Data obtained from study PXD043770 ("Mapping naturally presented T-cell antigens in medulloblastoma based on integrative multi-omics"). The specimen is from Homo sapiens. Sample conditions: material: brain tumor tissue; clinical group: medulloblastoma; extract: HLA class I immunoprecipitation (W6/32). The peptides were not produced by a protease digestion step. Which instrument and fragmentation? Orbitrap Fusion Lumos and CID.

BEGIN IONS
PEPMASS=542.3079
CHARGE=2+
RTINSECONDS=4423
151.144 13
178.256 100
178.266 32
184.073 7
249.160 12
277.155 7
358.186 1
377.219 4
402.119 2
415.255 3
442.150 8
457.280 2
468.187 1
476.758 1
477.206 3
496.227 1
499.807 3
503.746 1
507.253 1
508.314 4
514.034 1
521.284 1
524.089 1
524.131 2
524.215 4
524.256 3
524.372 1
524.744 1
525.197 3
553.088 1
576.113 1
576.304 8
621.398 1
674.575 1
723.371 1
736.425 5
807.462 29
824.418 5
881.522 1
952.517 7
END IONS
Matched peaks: 807.46: y7; 249.16: a2; 576.30: b5; 277.16: b2; 952.52: b8; 824.42: b7; 736.43: y6; 377.22: int. FTK; 508.31: y4; 476.76: b8^2+; 723.37: b6; 621.40: y5
Assignment: YLADIFTKL
How sure: firm, 99%
Not ruled out: none found
Calculated mass: 1082.6012 Da; Share of listed intensity explained: 30%; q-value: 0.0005; Source protein: Zinc finger BED domain-containing protein 5 (ZBED5, Q49AG3); Position in protein: 476-484; Observed mass: 1082.601 Da